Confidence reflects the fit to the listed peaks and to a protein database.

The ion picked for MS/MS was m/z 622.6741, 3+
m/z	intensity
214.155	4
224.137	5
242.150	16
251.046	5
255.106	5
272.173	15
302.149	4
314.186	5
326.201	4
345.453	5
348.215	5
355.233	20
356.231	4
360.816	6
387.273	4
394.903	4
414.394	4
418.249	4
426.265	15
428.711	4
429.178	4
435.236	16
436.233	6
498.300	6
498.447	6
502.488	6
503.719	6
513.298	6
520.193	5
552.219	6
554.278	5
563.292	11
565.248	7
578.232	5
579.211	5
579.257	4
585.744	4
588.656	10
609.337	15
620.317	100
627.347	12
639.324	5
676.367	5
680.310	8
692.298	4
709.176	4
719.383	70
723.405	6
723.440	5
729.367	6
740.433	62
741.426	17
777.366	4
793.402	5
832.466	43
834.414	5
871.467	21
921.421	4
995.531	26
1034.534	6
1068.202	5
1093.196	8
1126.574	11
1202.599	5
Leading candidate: [Carbamidomethyl]-AIIASNIMYIVGQYPR [0.65]
Ions assigned: {"272.173": "y2", "435.236": "y3", "563.292": "y4", "620.317": "y5", "719.383": "y6", "832.466": "y7", "995.531": "y8", "1126.574": "y9", "242.150": "b2", "355.233": "b3", "426.265": "b4", "513.298": "b5", "627.347": "b6", "740.433": "b7", "871.467": "b8", "1034.534": "b9", "302.149": "y5-NH3++", "224.137": "b2-H2O", "609.337": "b6-H2O", "723.405": "b7-NH3", "214.155": "a2"}

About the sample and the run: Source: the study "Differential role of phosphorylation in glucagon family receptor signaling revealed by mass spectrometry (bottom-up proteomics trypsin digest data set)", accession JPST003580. Material from Homo sapiens was analysed. The sample: strain: FreeStyle 293-F; material: cells; treatment: vehicle (DMSO); time: 10 min. The digestion used trypsin.